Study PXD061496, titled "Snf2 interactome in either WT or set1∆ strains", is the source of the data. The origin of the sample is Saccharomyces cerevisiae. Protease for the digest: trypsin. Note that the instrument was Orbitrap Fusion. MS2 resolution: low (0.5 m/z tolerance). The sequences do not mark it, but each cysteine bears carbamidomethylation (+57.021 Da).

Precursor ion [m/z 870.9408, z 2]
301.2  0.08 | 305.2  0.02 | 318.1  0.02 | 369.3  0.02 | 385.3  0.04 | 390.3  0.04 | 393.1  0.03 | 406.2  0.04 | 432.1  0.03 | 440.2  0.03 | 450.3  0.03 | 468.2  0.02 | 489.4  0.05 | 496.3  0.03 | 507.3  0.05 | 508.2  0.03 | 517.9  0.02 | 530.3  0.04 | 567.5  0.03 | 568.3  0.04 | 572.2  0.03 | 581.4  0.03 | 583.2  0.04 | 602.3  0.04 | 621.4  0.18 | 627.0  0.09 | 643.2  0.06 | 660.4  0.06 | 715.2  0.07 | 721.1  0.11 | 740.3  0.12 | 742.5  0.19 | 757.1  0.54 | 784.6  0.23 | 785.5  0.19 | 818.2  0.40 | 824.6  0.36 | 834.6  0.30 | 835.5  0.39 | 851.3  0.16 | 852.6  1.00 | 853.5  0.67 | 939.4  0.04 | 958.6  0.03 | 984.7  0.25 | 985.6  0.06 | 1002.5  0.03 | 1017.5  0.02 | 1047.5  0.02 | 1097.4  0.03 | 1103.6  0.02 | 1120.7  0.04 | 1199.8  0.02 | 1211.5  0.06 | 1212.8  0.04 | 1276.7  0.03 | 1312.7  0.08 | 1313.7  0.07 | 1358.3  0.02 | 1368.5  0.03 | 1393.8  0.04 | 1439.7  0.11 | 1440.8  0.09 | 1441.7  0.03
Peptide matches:
* TAQQTNLSLYNTTSAK [99%]
Precursor error: -1.1 ppm | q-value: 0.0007 | Protein match: Transcriptional regulatory protein TOD6 (TOD6, P34219) | Location: 238-253 | Organism: Saccharomyces cerevisiae | Residues whose order the peaks leave open: T1-Q3, N6-L7, S8-L9, S14-K16
What each peak is:
mz,ion
757.1,b7
984.7,y9
784.6,y7
621.4,y6
740.3,b7-17
721.1,y13^2
301.2,b3
1312.7,y12
1313.7,y12 isotope
985.6,y9 isotope
507.3,y5
489.4,y5-18
939.4,b9-18
530.3,b5
1120.7,b10
406.2,y4
1103.6,b10-17
305.2,y3